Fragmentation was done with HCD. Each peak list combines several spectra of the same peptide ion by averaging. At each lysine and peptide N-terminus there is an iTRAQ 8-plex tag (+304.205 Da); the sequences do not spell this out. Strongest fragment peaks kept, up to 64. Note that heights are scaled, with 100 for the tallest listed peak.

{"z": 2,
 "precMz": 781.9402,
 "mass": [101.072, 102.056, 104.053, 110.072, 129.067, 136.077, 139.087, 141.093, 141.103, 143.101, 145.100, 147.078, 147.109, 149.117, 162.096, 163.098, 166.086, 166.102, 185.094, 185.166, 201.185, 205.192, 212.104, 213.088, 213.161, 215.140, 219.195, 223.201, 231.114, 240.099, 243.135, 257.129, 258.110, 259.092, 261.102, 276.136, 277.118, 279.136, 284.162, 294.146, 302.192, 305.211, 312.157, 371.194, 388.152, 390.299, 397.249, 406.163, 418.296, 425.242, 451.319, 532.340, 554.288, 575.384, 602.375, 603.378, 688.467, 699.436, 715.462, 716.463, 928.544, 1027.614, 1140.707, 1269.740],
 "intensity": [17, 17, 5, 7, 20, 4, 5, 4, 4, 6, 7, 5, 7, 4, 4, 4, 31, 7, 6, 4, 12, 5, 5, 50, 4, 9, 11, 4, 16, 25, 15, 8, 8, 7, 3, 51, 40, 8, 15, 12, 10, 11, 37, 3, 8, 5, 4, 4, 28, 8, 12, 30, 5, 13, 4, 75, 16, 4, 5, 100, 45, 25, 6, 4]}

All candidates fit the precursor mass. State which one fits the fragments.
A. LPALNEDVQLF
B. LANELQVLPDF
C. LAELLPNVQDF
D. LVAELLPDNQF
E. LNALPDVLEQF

LNALPDVLEQF, labeled E. The matched b and y ions number 2 for A, 3 for B, 2 for C, 4 for D and 10 for E.

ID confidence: near certain, 99%
Explained peaks: {"166.086": "y1+ +F", "294.146": "y2+ +Q", "418.296": "b1+ +L", "532.340": "b2+ +N", "603.378": "b3+ +A", "716.463": "b4+ +L", "928.544": "b6+ +PD", "1027.614": "b7+ +V", "1140.707": "b8+ +L", "1269.740": "b9+ +E", "276.136": "y2-H2O+", "277.118": "y2-NH3+", "406.163": "y3-NH3+", "699.436": "b4-NH3+", "390.299": "a1+", "575.384": "a3+", "688.467": "a4+", "185.094": "internal PD-CO", "185.166": "internal VL-CO", "213.088": "internal PD", "213.161": "internal VL", "215.140": "internal LE-CO", "240.099": "internal EQ-H2O", "243.135": "internal LE", "258.110": "internal EQ", "312.157": "internal PDV", "371.194": "internal LEQ", "425.242": "internal LPDV", "554.288": "internal PDVLE", "101.072": "Q immonium", "102.056": "E immonium", "305.211": "tag ion"}